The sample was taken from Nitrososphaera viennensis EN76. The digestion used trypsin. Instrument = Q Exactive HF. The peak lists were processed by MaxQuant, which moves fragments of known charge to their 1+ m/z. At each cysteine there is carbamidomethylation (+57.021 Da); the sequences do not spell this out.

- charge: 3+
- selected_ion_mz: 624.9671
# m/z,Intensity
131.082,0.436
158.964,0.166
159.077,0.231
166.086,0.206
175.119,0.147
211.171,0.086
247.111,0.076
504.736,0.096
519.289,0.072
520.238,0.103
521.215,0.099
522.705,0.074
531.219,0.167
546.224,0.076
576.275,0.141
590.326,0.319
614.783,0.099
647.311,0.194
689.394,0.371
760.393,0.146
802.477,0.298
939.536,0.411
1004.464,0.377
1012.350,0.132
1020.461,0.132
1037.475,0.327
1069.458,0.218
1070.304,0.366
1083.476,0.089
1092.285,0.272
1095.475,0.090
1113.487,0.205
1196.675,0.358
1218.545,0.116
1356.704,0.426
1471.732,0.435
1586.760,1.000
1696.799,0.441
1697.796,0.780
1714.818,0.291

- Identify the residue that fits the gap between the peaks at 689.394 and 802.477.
  The gap is 113.083, which matches leucine or isoleucine (L/I), residue mass 113.084.

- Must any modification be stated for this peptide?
  Nope.

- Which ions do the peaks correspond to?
  y1 +R 175.12 | y4 +ESK 519.29 | y5 +A 590.33 | y6 +V 689.39 | y7 +L 802.48 | y8 +H 939.54 | y11 +GSL 1196.68 | y12 +C 1356.70 | y13 +D 1471.73 | y14 +D 1586.76 | y15 +Q 1714.82 | b2 +SA 159.08 | y15-H2O 1696.80 | y15-NH3 1697.80 | a2 131.08

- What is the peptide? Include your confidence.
  SAQDDCGSLHLVAESKR (confidence 99%)